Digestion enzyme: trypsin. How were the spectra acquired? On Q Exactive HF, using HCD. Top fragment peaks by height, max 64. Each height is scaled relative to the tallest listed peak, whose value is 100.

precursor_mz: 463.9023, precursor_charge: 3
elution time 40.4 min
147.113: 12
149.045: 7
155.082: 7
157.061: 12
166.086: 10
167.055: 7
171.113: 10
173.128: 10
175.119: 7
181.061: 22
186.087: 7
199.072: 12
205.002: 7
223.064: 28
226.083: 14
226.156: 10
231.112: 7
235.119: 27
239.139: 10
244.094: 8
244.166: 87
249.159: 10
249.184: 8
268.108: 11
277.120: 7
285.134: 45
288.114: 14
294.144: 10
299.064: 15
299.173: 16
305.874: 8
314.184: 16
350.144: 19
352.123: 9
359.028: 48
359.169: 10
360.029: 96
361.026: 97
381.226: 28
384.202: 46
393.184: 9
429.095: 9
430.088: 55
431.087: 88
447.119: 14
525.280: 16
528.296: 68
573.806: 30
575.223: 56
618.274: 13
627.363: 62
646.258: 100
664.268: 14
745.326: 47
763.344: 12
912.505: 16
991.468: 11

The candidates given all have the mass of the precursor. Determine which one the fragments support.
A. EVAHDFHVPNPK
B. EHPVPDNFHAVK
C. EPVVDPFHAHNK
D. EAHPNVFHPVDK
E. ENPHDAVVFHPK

The answer is E.

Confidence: firm
Peaks accounted for: 147.113: y1, 171.113: int. AV, 226.083: b2-H2O, 226.156: y2-H2O, 235.119: int. PH, 244.094: b2, 244.166: y2, 285.134: int. FH, 288.114: b5-H2O^2+, 314.184: y5^2+, 350.144: int. PHD, 381.226: y3, 384.202: int. VFH, 525.280: y9^2+, 528.296: y4, 573.806: y10^2+, 575.223: b5-H2O, 627.363: y5, 646.258: b6-H2O, 664.268: b6, 745.326: b7-H2O, 763.344: b7, 912.505: y8, 991.468: b9-H2O